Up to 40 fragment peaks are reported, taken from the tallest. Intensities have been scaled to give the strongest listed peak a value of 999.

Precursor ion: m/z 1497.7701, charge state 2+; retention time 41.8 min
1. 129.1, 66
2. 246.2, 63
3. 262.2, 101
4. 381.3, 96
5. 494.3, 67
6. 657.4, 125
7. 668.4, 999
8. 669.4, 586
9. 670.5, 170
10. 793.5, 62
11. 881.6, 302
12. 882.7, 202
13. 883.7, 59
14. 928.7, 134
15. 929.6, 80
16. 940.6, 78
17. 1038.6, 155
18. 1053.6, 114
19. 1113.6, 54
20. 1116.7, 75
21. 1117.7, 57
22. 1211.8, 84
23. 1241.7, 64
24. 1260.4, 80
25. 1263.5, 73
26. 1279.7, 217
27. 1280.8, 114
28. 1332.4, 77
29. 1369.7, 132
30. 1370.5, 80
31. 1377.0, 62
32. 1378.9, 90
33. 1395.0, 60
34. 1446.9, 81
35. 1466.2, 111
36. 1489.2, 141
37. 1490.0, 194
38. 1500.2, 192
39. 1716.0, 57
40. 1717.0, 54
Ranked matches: {"KERGHTVTEPIQPLEPELPGEGQPEAR": "fairly confident"}
Modifications: none; Theoretical neutral mass: 2993.5207 Da; Mass error: +1.7 ppm; Explained intensity: 29%; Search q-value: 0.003; From protein: DNA-directed RNA polymerase I subunit RPA34 (POLR1G, O15446); Organism: Homo sapiens; Measured neutral mass: 2993.526 Da
Annotated peaks:
246.2 → y(2)
657.4 → y(6)
881.6 → a(8)
940.6 → y(9)
1038.6 → b(9)
1053.6 → y(10)
1279.7 → y(12)
1280.8 → y(12) 13C
1369.7 → y(25)²⁺
1377.0 → b(12)
1489.2 → parent-H2O²⁺
1716.0 → b(15)
1717.0 → b(15) 13C

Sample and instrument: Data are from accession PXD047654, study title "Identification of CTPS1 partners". Species of origin: Homo sapiens. GFP-Trap agarose pull-down from NP-40 lysates, on-bead trypsin/LysC digestion, C18 StageTip desalting; nanoLC C18 (50 cm) 100 min gradient, Orbitrap Fusion, HCD with ion trap MS2, Sequest HT search. Sample details: strain: HEK293T; material: cells; extract: GFP-Trap immunoprecipitate, on-bead tryptic digest. The proteins underwent trypsin digestion. Acquisition: HCD on Orbitrap Fusion. Fragment masses are of low resolution, good to about 0.5 m/z.